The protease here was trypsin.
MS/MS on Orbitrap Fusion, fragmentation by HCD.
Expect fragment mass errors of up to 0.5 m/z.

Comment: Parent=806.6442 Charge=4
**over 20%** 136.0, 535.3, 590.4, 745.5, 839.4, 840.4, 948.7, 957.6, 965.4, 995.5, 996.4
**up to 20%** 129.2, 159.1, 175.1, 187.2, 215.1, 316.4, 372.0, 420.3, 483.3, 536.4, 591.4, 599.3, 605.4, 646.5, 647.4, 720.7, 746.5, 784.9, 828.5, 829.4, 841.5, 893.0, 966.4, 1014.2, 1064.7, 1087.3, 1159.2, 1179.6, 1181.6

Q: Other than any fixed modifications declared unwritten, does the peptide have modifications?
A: No, there is none to report.

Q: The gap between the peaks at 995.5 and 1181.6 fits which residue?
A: Between the peaks lies a gap of 186.1, matching tryptophan (W), for which the residue mass is 186.1.

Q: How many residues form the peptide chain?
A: The peptide is 28 residues long.

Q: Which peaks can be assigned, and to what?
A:
175.1  y1
605.4  y5
839.4  y7
420.3  y7++
995.5  y9
1181.6  y10
1014.2  y17++
1064.7  y18++
535.3  b5
745.5  b7
965.4  b9
483.3  b9++
599.3  b11++
1179.6  b11-H2O
720.7  b13++ or y12++
784.9  b14++ or y13++
828.5  y14++ or b15++
893.0  y15++ or b16++
957.6  y16++ or b17++
136.0  immonium Y
159.1  immonium W
536.4  b5 isotope
746.5  b7 isotope
840.4  y7 isotope
966.4  b9 isotope
996.4  y9 isotope

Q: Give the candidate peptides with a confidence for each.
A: VHGQLPLYGMTIEESEEEWGVPHCLTLR
Reliability: 99%

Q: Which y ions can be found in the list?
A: y1, y5, y7, y9, y10, y17 and y18.

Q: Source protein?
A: FERM, ARHGEF and pleckstrin domain-containing protein 1 (Farp1, F8VPU2), residues 804 to 831.

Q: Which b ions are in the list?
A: b5, b7, b9 and b11.